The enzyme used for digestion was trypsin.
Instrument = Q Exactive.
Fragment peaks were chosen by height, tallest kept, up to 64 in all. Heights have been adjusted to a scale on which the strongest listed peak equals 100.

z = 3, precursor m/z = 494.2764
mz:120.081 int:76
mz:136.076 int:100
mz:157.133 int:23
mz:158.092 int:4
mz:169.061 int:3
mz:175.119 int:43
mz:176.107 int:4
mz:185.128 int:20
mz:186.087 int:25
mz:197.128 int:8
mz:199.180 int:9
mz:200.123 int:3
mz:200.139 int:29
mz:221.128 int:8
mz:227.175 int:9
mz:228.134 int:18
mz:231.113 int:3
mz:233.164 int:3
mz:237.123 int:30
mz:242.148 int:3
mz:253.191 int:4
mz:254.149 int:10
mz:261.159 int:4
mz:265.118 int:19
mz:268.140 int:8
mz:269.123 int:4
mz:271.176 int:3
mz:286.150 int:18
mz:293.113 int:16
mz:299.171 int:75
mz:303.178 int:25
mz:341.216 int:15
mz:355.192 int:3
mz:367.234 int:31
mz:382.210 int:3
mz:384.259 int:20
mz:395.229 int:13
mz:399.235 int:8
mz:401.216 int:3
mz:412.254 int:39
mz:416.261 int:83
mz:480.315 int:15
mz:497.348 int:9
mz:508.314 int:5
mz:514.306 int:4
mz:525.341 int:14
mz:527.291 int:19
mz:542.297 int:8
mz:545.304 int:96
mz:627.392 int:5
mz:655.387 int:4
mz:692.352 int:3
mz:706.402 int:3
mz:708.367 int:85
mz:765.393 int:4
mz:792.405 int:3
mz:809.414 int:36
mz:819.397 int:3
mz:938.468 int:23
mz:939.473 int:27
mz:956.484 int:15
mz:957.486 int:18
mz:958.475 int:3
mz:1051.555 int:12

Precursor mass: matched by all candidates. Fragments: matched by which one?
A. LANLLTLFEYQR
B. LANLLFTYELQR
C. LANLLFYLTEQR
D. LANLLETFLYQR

Choice B (LANLLFTYELQR).

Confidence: 99%
Annotation:
mz,ion
175.119,y1 +R
303.178,y2 +Q
416.261,y3 +L
545.304,y4 +E
708.367,y5 +Y
809.414,y6 +T
956.484,y7 +F
185.128,b2 +LA
299.171,b3 +N
412.254,b4 +L
525.341,b5 +L
158.092,y1-NH3
286.150,y2-NH3
399.235,y3-NH3
200.123,y3-NH3++
527.291,y4-H2O
938.468,y7-H2O
1051.555,y8-H2O
395.229,b4-NH3
508.314,b5-NH3
655.387,b6-NH3
157.133,a2
271.176,a3
384.259,a4
497.348,a5
186.087,internal AN
199.180,internal LL-CO
200.139,internal NL-CO
227.175,internal LL
228.134,internal NL
233.164,internal LF-CO
237.123,internal TY-CO
242.148,internal LQ
261.159,internal LF
265.118,internal TY
293.113,internal YE
341.216,internal NLL
120.081,F immonium
136.076,Y immonium
939.473,y7-H2O 13C
957.486,y7 13C
958.475,y7 13C2